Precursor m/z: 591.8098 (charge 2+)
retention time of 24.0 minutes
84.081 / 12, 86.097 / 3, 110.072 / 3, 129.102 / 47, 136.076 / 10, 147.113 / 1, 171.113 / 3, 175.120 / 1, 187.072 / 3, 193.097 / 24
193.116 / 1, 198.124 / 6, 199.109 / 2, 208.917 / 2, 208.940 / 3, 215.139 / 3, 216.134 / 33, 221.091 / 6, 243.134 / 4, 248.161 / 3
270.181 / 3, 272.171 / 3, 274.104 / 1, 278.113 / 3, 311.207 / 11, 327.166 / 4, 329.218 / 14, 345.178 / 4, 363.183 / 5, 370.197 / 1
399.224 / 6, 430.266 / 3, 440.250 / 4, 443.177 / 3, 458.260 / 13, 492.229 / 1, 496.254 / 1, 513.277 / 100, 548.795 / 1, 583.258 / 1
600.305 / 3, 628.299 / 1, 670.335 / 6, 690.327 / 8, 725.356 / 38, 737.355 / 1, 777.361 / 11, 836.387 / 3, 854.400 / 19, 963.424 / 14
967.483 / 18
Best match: SKIEPDPGSPR (99%)
Elemental formula: C50H83N15O18
Explained intensity: 63%
Neutral mass: 1181.605 Da
Stretches of unproven order: S1-K2, P7-S9
Peaks accounted for:
y1	175.120
y2	272.171
y5	513.277
y6	628.299
y7	725.356
y7^2	363.183
y8	854.400
y9	967.483
b2	216.134
b3	329.218
b4	458.260
b6	670.335
y5-NH3	496.254
y8-H2O	836.387
b2-H2O	198.124
b2-NH3	199.109
b3-H2O	311.207
b4-H2O	440.250
a4	430.266
int(IE-CO)	215.139
int(IE)	243.134
immonium K-NH3	84.081
immonium L/I	86.097

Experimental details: In terms of species, the sample is from Amycolatopsis mediterranei S699. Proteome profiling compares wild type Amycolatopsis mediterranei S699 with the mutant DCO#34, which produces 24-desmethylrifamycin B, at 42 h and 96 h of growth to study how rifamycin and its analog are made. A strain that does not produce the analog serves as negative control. Protein cleavage by trypsin. Which instrument? Q Exactive.